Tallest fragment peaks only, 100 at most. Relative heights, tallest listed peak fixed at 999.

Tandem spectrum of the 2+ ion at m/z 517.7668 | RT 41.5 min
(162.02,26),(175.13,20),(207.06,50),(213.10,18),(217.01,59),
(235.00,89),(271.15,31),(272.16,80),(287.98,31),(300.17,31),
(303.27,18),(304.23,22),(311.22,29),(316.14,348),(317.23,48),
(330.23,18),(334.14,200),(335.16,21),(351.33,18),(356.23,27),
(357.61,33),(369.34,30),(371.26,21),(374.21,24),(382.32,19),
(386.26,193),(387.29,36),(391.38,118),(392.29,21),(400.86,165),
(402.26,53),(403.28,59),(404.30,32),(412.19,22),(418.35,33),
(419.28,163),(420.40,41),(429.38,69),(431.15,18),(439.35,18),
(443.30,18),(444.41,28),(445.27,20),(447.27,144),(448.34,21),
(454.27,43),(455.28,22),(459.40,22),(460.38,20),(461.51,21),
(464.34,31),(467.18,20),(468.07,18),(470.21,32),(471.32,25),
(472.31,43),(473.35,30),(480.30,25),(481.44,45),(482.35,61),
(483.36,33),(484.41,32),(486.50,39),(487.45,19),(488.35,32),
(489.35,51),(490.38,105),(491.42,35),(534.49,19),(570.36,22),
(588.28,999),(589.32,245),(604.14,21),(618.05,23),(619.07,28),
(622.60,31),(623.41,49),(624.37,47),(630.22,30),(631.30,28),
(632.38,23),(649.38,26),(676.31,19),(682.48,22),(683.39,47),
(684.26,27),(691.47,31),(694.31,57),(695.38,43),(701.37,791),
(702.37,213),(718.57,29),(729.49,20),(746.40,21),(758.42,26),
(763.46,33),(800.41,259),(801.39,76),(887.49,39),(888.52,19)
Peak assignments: y(1) at 175.13; y(2) at 272.16; y(3) at 386.26; y(5) at 588.28; y(6) at 701.37; y(7) at 800.41; y(7)^2 at 400.86; y(8) at 887.49; b(2) at 235.00; b(3) at 334.14; b(4) at 447.27; b(6) at 649.38; b(7) at 763.46; y(6)-H2O at 683.39; b(2)-H2O at 217.01; b(3)-H2O at 316.14; b(7)-NH3 at 746.40; a(4) at 419.28; y(3) M+1 at 387.29; b(4) M+1 at 448.34; y(5) M+1 at 589.32; y(6) M+1 at 702.37; y(7) M+1 at 801.39; y(8) M+1 at 888.52
Peptide call: FSVLSDNPR [99%]
PTMs: none; Protein's organism: Trypanosoma cruzi; Neutral mass: 1033.519 Da; Residues whose order the peaks leave open: S5-D6

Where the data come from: Sample organism: Trypanosoma cruzi Dm28c. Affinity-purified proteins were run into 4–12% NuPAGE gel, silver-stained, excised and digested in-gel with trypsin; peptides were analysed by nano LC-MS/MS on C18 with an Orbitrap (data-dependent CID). Digestion protease: trypsin. Which instrument? LTQ Orbitrap XL ETD. The fragment scans are low resolution (about ±0.5 m/z).